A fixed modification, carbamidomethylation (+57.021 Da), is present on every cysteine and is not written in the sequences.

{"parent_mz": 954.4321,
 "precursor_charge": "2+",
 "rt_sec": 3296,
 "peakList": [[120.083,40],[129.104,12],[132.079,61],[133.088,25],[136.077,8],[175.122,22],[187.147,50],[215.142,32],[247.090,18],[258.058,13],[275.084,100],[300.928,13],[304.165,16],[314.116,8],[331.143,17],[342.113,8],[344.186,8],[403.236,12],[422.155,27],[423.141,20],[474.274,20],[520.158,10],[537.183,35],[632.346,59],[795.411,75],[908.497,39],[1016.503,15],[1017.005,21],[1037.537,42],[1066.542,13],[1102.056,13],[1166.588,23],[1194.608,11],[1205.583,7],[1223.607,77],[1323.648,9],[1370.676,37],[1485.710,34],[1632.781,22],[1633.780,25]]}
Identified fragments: 175.122 -> y1 +R, 304.165 -> y2 +E, 403.236 -> y3 +V, 474.274 -> y4 +A, 632.346 -> y6 +GT, 795.411 -> y7 +Y, 908.497 -> y8 +I, 1037.537 -> y9 +E, 1166.588 -> y10 +E, 1223.607 -> y11 +G, 1370.676 -> y12 +F, 1485.710 -> y13 +D, 1632.781 -> y14 +F, 275.084 -> b2 +NC, 422.155 -> b3 +F, 537.183 -> b4 +D, 258.058 -> b2-NH3, 520.158 -> b4-NH3, 247.090 -> a2, 423.141 -> internal CFD, 120.083 -> imm. F, 136.077 -> imm. Y, 1633.780 -> y14 isotope
Interpretation: NCFDFGEEIYGTAVER isolated at M+1
Estimated confidence: probable
Competing matches: -
PTMs: only the fixed ones
Calculated mass: 1905.8203 Da
Share of listed intensity explained: 71%
Observed mass: 1906.850 Da (M+1 peak)

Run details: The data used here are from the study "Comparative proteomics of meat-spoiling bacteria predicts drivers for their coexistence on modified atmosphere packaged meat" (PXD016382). Enzyme used for proteolysis: trypsin. MS/MS on Q Exactive HF-X, fragmentation by HCD.